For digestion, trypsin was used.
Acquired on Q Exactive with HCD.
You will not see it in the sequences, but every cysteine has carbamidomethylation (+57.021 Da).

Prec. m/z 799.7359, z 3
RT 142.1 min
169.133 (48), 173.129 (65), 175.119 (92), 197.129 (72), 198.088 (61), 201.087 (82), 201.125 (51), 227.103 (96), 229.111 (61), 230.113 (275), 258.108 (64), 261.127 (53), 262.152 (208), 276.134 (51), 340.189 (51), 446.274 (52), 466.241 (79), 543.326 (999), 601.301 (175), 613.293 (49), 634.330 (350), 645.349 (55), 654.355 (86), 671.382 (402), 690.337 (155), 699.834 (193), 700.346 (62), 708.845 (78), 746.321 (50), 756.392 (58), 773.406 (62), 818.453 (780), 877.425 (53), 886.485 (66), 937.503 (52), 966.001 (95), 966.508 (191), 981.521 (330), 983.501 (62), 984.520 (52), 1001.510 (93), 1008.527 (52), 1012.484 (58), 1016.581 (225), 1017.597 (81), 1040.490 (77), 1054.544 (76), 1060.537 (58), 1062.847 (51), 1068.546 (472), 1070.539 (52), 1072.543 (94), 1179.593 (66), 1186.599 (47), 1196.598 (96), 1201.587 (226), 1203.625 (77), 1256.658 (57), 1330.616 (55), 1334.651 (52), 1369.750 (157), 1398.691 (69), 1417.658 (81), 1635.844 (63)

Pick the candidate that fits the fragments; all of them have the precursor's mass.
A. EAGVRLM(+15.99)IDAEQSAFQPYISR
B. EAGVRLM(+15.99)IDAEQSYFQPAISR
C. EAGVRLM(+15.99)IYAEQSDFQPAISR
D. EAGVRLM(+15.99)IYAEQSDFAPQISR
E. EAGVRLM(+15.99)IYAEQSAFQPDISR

Candidate B. How many b and y ions does each candidate match? 15 for A, 19 for B, 12 for C, 10 for D and 8 for E.

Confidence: 99%
Peak assignments: 175.119 (y1) | 262.152 (y2) | 446.274 (y4) | 543.326 (y5) | 671.382 (y6) | 818.453 (y7) | 981.521 (y8) | 1068.546 (y9) | 1196.598 (y10) | 1070.539 (y18 2+) | 201.087 (b2) | 258.108 (b3) | 773.406 (b7) | 886.485 (b8) | 1001.510 (b9) | 1072.543 (b10) | 1201.587 (b11) | 601.301 (b11 2+) | 708.845 (b13 2+) | 654.355 (y6-NH3) | 1179.593 (y10-NH3) | 690.337 (y12-NH3 2+) | 877.425 (y15-H2O 2+) | 983.501 (b9-H2O) | 1054.544 (b10-H2O) | 699.834 (b13-H2O 2+) | 230.113 (a3) | 173.129 (internal IS-CO) | 201.125 (internal IS) | 261.127 (internal LM(+15.99)) | 276.134 (internal FQ)